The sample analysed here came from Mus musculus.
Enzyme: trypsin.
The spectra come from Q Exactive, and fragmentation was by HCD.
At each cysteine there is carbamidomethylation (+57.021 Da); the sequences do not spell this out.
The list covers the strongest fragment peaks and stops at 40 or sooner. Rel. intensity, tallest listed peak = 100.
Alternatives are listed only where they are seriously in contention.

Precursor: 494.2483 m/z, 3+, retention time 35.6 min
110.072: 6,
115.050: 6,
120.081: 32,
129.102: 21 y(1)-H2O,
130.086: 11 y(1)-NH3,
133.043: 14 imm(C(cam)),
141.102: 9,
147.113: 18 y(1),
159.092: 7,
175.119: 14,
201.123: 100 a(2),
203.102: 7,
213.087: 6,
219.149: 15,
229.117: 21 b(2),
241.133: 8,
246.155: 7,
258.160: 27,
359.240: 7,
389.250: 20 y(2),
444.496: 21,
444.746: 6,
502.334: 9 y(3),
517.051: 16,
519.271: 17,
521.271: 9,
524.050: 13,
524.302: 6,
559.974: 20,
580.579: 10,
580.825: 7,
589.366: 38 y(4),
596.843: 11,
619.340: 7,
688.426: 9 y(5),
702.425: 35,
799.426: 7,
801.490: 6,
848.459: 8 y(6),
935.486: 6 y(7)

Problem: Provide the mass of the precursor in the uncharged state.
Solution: Taking the proton mass 1.00728 off the m/z and then multiplying by 3 gives 1479.723 Da.

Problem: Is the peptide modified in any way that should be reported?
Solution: Yes, record a diglycine remnant of ubiquitin on K11.

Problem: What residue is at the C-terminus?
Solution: K = lysine.

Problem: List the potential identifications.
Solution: DLETSSCVSIK(gg)K (near certain, 99%)

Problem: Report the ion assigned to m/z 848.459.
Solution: m/z 848.459 is identified as y(6), representing the last 6 residues (CVSIKK), charge 1+.